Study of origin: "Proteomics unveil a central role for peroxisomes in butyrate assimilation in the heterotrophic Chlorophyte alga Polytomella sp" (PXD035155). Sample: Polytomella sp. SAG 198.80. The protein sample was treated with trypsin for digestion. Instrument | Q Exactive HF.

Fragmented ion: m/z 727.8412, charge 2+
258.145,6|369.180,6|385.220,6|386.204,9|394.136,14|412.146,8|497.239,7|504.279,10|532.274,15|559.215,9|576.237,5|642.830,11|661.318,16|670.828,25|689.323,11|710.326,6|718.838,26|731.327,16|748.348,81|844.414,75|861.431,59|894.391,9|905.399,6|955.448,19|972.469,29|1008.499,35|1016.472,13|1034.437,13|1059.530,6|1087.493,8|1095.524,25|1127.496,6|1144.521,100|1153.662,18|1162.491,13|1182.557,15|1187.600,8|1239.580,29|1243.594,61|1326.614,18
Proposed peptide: QSGSSFLSEEQQK
Match probability: 99%
PTMs: none
Molecular formula: C60H95N17O25
Share of listed intensity explained: 56%
From protein: MI domain-containing protein (PPAR00522_LOCUS18291, A0A7S0VHJ9)
Interpreted peaks: 748.348: y6 | 844.414: y7-NH3 | 861.431: y7 | 1008.499: y8 | 1239.580: y11 | 718.838: prec-H2O++ | 1095.524: y9 | 1326.614: y12 | 661.318: y5 | 731.327: y6-NH3 | 532.274: y4 | 1182.557: y10 | 1162.491: b11-H2O | 1034.437: b10-H2O | 689.323: b7-H2O | 386.204: y3-NH3 | 905.399: b9-H2O | 385.220: y3-H2O | 258.145: y2-NH3 | 576.237: b6-H2O
Probably mixed in: IPVGDQPQDIESR/2 at m/z 727.37, with 504.279: y4 | 972.469: y8 | 1144.521: y10 | 1243.594: y11